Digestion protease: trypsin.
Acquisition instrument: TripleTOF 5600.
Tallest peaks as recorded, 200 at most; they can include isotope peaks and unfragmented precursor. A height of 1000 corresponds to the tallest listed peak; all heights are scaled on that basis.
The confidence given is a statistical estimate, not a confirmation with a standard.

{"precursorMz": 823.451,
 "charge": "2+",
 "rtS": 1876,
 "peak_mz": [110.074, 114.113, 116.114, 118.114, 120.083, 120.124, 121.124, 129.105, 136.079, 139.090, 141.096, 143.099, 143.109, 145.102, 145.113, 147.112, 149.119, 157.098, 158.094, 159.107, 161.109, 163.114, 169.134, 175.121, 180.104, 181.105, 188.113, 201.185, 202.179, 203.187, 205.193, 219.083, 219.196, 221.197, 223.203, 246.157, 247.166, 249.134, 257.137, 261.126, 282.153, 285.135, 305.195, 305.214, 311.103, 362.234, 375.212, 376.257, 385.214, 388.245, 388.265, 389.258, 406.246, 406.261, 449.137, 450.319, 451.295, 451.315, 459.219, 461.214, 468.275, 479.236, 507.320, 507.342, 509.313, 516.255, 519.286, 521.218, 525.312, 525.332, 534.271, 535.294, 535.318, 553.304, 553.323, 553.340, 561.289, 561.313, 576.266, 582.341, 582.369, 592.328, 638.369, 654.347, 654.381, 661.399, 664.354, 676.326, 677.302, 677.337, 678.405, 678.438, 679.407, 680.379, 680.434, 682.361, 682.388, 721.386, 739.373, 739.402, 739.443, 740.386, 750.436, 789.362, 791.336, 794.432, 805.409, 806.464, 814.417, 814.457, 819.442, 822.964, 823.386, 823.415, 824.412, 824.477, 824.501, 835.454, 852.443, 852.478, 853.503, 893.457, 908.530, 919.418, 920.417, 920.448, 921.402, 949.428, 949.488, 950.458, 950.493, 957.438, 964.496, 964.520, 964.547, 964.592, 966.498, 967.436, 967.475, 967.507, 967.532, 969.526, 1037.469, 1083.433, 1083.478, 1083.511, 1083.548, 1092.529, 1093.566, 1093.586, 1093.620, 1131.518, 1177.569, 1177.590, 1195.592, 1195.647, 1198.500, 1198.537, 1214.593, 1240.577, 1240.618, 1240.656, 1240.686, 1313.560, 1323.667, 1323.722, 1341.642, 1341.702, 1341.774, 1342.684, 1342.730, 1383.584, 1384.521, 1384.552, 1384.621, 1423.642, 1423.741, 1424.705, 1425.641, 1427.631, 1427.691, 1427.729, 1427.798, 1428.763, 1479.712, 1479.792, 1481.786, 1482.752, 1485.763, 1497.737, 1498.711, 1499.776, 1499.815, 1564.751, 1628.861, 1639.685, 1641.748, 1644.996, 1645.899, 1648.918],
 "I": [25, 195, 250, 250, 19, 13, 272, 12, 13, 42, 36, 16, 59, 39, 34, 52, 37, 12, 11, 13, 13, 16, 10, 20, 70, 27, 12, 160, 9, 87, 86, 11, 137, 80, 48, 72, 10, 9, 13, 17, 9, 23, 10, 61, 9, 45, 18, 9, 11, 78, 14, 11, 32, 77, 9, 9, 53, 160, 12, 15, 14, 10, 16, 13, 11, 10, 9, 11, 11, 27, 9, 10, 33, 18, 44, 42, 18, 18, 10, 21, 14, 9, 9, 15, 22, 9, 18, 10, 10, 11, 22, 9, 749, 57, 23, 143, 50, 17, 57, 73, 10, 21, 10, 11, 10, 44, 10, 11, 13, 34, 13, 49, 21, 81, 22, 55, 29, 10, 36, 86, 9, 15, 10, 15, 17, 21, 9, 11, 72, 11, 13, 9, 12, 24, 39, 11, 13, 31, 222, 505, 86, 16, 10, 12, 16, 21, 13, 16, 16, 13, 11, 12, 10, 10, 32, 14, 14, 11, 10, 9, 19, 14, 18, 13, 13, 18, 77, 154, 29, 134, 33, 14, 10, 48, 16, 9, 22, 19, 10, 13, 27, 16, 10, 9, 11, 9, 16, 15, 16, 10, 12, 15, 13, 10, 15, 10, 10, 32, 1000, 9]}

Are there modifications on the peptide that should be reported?
Yes, the peptide has an iTRAQ 8-plex tag on the N-terminus and an iTRAQ 8-plex tag on K9.

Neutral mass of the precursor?
A neutral mass of 1644.887 Da follows from (m/z − 1.00728) × 2.

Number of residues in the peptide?
The peptide has 9 residues.

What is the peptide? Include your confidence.
1. (itraq8)-TFEGIDPMK(itraq8) | 0.99

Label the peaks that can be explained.
prec = 1645.899 | y3 = 679.407 | b6 = 967.507 | reporter = 118.114 | reporter = 116.114 | reporter = 114.113 | y1 = 451.315 | b3 = 682.361 | b5 = 852.478 | b1 = 406.261 | b4 = 739.402 | b6-H2O = 949.488 | a5 = 824.477 | b2 = 553.323 | y4 = 794.432 | y6 = 964.547 | prec-H2O^2 = 814.457 | b2-H2O = 535.318 | b8 = 1195.592 | a2 = 525.332 | a3 = 654.381 | b3-H2O = 664.354 | b4-H2O = 721.386 | y7 = 1093.566 | y2 = 582.369 | y8 = 1240.656 | b6-H2O iso1 = 950.493 | b8-H2O = 1177.590 | y3-H2O = 661.399

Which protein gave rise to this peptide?
Rab GDP dissociation inhibitor (GDI2, A0ABI7Y7N5), residues 157 to 165.

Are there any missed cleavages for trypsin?
No site was missed.